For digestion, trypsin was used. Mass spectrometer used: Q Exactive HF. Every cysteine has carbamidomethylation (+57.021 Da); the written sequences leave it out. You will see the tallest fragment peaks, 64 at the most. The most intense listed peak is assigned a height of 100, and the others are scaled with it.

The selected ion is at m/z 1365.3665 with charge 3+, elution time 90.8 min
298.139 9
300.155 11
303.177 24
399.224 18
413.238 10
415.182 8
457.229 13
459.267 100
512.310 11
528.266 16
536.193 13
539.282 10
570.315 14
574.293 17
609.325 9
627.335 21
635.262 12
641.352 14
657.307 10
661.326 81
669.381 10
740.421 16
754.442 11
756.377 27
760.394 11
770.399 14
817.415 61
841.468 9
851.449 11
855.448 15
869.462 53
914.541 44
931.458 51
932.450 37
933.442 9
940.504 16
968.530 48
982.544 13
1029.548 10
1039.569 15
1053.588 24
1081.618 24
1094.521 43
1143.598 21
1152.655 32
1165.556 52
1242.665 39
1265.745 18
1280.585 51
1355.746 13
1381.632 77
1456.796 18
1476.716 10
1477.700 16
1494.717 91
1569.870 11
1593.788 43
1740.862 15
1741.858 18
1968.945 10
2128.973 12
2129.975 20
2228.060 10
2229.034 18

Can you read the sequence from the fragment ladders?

Precursor m/z 1365.3665 at 3+ works out to 4093.078 Da neutral mass.

y ladder from the C-terminus, baseline water + proton = 19.018:
y2 303.177: +284.159 = possibly Q + R
y 459.267: +156.090 = possibly R, or G + V
y 574.293: +115.026 = D
y 661.326: +87.033 = S
y 760.394: +99.068 = V
y 817.415: +57.021 = G
y 931.458: +114.043 = N
y 1094.521: +163.063 = Y
y 1165.556: +71.035 = A
y 1280.585: +115.029 = D
y 1381.632: +101.047 = T
y 1494.717: +113.085 = L/I
y 1593.788: +99.071 = V
y 1740.862: +147.074 = F
y 1968.945: +228.083 = possibly M + P, or N + N
y 2128.973: +160.028 = C(+57.02)
y 2228.060: +99.087 = V
Final y -> MH+: 1866.02 = a gap, not read here

The b series goes from the N-terminus, and its starting value is a proton (1.007):
b 399.224: +398.217 = a gap, not read here
b 512.310: +113.086 = L/I
b 627.335: +115.025 = D
b 740.421: +113.086 = L/I
b 869.462: +129.041 = E
b 968.530: +99.068 = V
b 1081.618: +113.088 = L/I
b 1152.655: +71.037 = A
b 1265.745: +113.090 = L/I

Across the two ladders, b 1265.745 to the complement of y 2228.060: 601.29 = a gap, not read here

The steps fix [398.217 Da]LDLEVLAL[601.29 Da]VC[228.083 Da]FVLTDAYNGVSD[156.090 Da][284.159 Da], where a mass stands for residues that they leave open. L is written for L/I.

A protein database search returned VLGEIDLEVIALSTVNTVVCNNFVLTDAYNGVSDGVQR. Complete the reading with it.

- VLGE: calculated 398.217, observed 398.217
- STVNTV: calculated 601.307, observed 601.29
- NN: calculated 228.086, observed 228.083
- GV: calculated 156.090, observed 156.090
- QR: calculated 284.160, observed 284.159
The whole peptide comes to 4093.068 Da, against 4093.078 measured.

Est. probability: 99%
Annotated peaks: LGE internal = 300.155 | y2 = 303.177 | b4 = 399.224 | LGEI internal = 413.238 | GEID internal = 415.182 | y9-H2O^2 = 457.229 | y4 = 459.267 | b5 = 512.310 | CNNF internal = 536.193 | y5 = 574.293 | b6-H2O = 609.325 | b6 = 627.335 | y6 = 661.326 | b7 = 740.421 | y7 = 760.394 | y8 = 817.415 | a8 = 841.468 | b8-H2O = 851.449 | b8 = 869.462 | y9 = 931.458 | b9 = 968.530 | b10 = 1081.618 | y10 = 1094.521 | b11 = 1152.655 | y11 = 1165.556 | b12 = 1265.745 | y12 = 1280.585 | y13 = 1381.632 | y14-H2O = 1476.716 | y14-NH3 = 1477.700 | y14 = 1494.717 | y15 = 1593.788 | y16 = 1740.862 | y16 M+1 = 1741.858 | y18 = 1968.945 | y19 = 2128.973 | y19 M+1 = 2129.975 | y20 = 2228.060